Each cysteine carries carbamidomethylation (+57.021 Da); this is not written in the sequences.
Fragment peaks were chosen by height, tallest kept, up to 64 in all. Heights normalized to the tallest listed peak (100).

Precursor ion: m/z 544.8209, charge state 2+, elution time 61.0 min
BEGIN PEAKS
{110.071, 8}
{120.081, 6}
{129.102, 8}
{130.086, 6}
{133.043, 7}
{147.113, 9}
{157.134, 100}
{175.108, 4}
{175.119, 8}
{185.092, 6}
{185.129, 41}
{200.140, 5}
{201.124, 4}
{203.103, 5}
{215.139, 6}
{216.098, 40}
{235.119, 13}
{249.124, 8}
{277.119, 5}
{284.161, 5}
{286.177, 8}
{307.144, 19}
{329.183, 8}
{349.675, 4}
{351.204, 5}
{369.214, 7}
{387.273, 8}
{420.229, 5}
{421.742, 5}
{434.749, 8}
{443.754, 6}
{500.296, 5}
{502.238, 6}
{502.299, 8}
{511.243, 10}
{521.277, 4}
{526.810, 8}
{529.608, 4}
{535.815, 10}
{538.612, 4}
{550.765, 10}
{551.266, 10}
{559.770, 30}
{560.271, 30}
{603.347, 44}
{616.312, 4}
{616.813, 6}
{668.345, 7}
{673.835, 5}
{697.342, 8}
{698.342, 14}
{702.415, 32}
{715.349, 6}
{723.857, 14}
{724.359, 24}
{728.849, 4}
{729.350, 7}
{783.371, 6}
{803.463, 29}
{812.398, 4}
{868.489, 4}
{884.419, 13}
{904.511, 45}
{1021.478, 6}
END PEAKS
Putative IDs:
* ALTTVTDLVR (confidence 99%)
Mods: none
Elemental formula: C47H85N13O16
Calculated monoisotopic mass: 1087.6237 Da
Error: +3.2 ppm
Cleavages seen: 7 of 9
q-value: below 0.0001
Measured neutral mass: 1087.627 Da
Order not fixed by the main ion series: A1-L2, L8-V9
Identified fragments: 175.12: y1 | 387.27: y3 | 502.30: y4 | 603.35: y5 | 702.42: y6 | 803.46: y7 | 904.51: y8 | 185.13: b2 | 286.18: b3 | 443.75: y8-H2O 2+ | 500.30: y9-H2O 2+ | 369.21: b4-H2O | 157.13: a2 | 535.82: p-H2O 2+ | 175.11: internal TT-CO | 185.09: internal TT-H2O | 201.12: internal TV | 203.10: internal TT | 215.14: internal LT
Another precursor seems to contribute: ALTNLPHTDFTLCK (3+, m/z 544.28): 147.11: y1 | 307.14: y2 | 420.23: y3 | 521.28: y4 | 668.35: y5 | 783.37: y6 | 884.42: y7 | 1021.48: y8

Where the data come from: Sample origin: Cricetulus griseus. Protease used: trypsin. Acquisition: HCD on Orbitrap Eclipse.